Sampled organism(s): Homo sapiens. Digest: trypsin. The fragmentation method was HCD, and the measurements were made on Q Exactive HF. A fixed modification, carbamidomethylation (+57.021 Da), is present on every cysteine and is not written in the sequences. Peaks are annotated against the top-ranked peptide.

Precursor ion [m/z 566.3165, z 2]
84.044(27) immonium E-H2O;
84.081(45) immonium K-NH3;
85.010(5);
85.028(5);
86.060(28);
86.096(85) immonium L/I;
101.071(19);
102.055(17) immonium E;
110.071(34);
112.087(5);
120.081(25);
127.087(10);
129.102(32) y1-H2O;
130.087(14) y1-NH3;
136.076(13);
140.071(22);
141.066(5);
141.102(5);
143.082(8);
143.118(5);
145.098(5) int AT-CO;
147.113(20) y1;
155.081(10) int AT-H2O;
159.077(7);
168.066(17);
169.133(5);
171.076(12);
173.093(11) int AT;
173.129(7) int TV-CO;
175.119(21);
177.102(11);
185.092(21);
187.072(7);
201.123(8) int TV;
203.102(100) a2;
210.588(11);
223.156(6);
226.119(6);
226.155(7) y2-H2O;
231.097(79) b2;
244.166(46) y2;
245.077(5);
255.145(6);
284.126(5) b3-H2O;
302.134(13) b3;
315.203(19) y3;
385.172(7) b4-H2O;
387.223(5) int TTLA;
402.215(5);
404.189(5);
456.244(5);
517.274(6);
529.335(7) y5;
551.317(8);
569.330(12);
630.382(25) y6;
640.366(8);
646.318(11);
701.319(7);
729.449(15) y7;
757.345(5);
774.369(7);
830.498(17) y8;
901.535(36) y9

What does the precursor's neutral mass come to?
M = (m/z − 1.00728) × 2 = 1130.618 Da.

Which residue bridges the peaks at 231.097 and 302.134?
The gap equals 71.037 and corresponds to alanine (A), which has a residue mass of 71.037.

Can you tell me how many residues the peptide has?
It has 11 residues.

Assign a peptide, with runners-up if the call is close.
TEATVTTLAPK, 99%

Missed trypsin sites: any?
The peptide contains none.

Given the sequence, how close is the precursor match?
Calculated m/z: 566.3164; error: +0.1 ppm.

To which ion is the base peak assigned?
Ion: a2. m/z: 203.102. Corresponds to the first 2 residues (TE), charge 1+, minus CO.

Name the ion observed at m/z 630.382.
m/z 630.382, ion y6, the last 6 residues (TTLAPK), charge 1+.